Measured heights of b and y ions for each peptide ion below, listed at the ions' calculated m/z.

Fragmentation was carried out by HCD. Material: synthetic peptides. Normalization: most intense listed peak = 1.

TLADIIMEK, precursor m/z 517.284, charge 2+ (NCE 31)
```
[932.512, 0.06] y8
[819.428, 1.00] y7
[758.412, 0.01] b7
[748.391, 0.23] y6
[633.364, 0.18] y5
[627.371, 0.01] b6
[520.280, 0.16] y4
[514.287, 0.01] b5
[466.760, 0.01] y8++
[410.218, 0.01] y7++
[407.196, 0.33] y3
[401.203, 0.05] b4
[374.699, 0.01] y6++
[317.186, 0.01] y5++
[286.176, 0.06] b3
[276.155, 0.15] y2
[260.644, 0.01] y4++
[215.139, 0.60] b2
[147.113, 0.15] y1
```

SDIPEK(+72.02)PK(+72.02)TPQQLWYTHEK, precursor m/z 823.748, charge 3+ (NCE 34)
```
[1727.875, 0.33] y13
[1430.706, 0.30] y11
[1329.659, 1.00] y10
[1104.547, 0.29] y8
[1077.547, 0.17] y16++
[976.489, 0.55] y7
[964.499, 0.12] y14++
[863.405, 0.66] y6
[677.325, 0.61] y5
[665.333, 0.28] y10++
[514.262, 0.45] y4
[413.214, 0.55] y3
[316.150, 0.30] b3
[276.155, 0.15] y2
[207.111, 0.12] y3++
[203.066, 0.40] b2
[147.113, 0.54] y1
```

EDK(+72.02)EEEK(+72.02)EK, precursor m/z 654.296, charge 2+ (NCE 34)
```
[1063.515, 0.26] y7
[863.399, 1.00] y6
[734.357, 0.85] y5
[605.314, 0.32] y4
[532.261, 0.20] y7++
[476.271, 0.53] y3
[445.193, 0.28] b3
[276.155, 0.34] y2
[147.113, 0.56] y1
```

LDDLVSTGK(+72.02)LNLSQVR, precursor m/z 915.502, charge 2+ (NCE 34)
```
[1373.775, 0.20] y12
[1274.706, 1.00] y11
[1187.674, 0.27] y10
[1086.627, 0.36] y9
[1029.605, 0.05] y8
[829.489, 0.18] y7
[801.399, 0.03] b8
[716.405, 0.14] y6
[602.362, 0.08] y5
[556.298, 0.05] b5
[489.278, 0.17] y4
[457.229, 0.13] b4
[402.246, 0.04] y3
[344.145, 0.80] b3
[274.187, 0.07] y2
[229.118, 0.21] b2
[175.119, 0.41] y1
```

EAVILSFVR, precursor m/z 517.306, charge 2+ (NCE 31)
```
[904.561, 0.02] y8
[833.524, 0.22] y7
[760.424, 0.01] b7
[734.456, 0.59] y6
[621.372, 1.00] y5
[526.324, 0.01] b5
[508.288, 0.70] y4
[421.256, 0.10] y3
[413.239, 0.04] b4
[367.732, 0.01] y6++
[311.190, 0.04] y5++
[300.155, 0.27] b3
[274.187, 0.06] y2
[201.087, 0.55] b2
[175.119, 0.23] y1
```

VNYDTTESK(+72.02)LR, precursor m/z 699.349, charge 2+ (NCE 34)
```
[1298.622, 0.16] y10
[1184.579, 0.97] y9
[1021.516, 1.00] y8
[906.489, 0.92] y7
[805.441, 0.61] y6
[704.394, 0.39] y5
[592.793, 0.01] y9++
[575.351, 0.41] y4
[492.209, 0.03] b4
[488.319, 0.08] y3
[403.224, 0.01] y6++
[377.182, 0.06] b3
[288.203, 0.10] y2
[214.119, 0.72] b2
[175.119, 0.20] y1
```

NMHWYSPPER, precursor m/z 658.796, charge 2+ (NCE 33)
```
[1202.541, 0.36] y9
[1071.501, 0.16] y8
[934.442, 1.00] y7
[748.362, 0.74] y6
[585.299, 0.26] y5
[536.254, 0.29] y8++
[498.267, 0.33] y4
[383.150, 0.38] b3
[175.119, 0.75] y1
```

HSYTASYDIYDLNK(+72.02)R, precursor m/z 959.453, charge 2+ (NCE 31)
```
[1693.807, 0.09] y13
[1530.743, 0.07] y12
[1429.696, 0.03] y11
[1358.659, 0.04] y10
[1316.543, 0.02] b11
[1271.627, 0.05] y9
[1201.516, 0.01] b10
[1108.563, 0.09] y8
[1038.453, 0.01] b9
[993.536, 0.12] y7
[925.369, 0.04] b8
[880.452, 0.05] y6
[717.389, 0.09] y5
[647.278, 0.02] b6
[602.362, 0.19] y4
[560.246, 0.05] b5
[497.272, 0.02] y7++
[489.278, 0.01] y3
[489.209, 0.06] b4
[463.188, 0.02] b8++
[388.162, 0.17] b3
[375.235, 0.09] y2
[225.098, 1.00] b2
[175.119, 0.59] y1
```

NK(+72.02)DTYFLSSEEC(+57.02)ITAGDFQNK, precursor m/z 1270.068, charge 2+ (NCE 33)
```
[993.500, 0.16] y9
[954.457, 0.12] b7
[880.416, 0.74] y8
[779.368, 0.49] y7
[708.331, 0.67] y6
[694.304, 0.14] b5
[651.310, 0.17] y5
[536.283, 0.43] y4
[531.241, 0.35] b4
[430.193, 0.36] b3
[389.214, 0.14] y3
[315.166, 1.00] b2
[261.156, 0.35] y2
[147.113, 0.12] y1
```